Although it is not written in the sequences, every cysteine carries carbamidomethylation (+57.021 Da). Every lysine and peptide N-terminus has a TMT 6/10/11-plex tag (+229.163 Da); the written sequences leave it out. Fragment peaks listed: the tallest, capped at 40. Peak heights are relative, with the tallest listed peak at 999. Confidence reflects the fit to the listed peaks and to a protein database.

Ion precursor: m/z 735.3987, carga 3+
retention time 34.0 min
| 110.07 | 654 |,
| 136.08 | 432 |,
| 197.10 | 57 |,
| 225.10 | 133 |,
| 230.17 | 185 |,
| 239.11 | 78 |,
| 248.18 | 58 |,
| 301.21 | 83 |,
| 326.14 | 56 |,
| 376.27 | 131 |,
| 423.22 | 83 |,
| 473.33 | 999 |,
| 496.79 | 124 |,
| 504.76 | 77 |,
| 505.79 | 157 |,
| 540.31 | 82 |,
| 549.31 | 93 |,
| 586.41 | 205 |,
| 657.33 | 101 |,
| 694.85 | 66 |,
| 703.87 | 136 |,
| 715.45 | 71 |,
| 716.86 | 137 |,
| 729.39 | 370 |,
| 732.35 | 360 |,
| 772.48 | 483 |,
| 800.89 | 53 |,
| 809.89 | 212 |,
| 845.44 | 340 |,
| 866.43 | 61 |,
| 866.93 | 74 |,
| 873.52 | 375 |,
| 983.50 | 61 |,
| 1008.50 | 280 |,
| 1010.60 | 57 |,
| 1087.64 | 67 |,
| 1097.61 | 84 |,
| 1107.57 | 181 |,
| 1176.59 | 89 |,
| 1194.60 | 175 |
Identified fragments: 376.27 [y1 +K], 473.33 [y2 +P], 586.41 [y3 +L], 715.45 [y4 +E], 772.48 [y5 +G], 873.52 [y6 +T], 505.79 [y7^2 +H], 1097.61 [y8 +S], 549.31 [y8^2], 301.21 [b1 +A], 732.35 [b5], 845.44 [b6 +L], 1008.50 [b7 +Y], 1107.57 [b8 +V], 1194.60 [b9 +S], 716.86 [b11^2 +HT], 809.89 [b13^2 +GE], 866.43 [b14^2 +L], 496.79 [y7-H2O^2], 540.31 [y8-H2O^2], 1176.59 [b9-H2O], 657.33 [b10-H2O^2], 800.89 [b13-H2O^2], 729.39 [precursor-H2O^3], 197.10 [int(SH-CO)], 225.10 [int(SH)], 239.11 [int(HT)], 326.14 [int(SHT)], 110.07 [imm(H)], 136.08 [imm(Y)], 230.17 [tag ion], 866.93 [b14^2+i]
Proposed peptide: AMANDLYVSHTGELPK
Estimated confidence: 0.99
Mods: only the fixed ones | Chemical formula: C92[13C]8H160N22[15N]2O29S | Theoretical neutral mass: 2203.1713 Da | Precursor error: +1.4 ppm | Explained intensity: 92% | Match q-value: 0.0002 | Observed mass: 2203.174 Da | Order not fixed by the main ion series: M2-D5

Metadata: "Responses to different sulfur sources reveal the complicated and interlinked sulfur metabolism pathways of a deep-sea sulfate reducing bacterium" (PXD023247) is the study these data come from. Sample organism: Oceanidesulfovibrio marinus. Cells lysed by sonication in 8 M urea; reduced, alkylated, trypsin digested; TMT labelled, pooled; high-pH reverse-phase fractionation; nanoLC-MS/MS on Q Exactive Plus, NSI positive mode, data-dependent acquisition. The sample: run type: fraction series; strain: CS1; material: cells. Enzymatic digestion was performed using trypsin. The spectra come from Q Exactive Plus, and fragmentation was by HCD.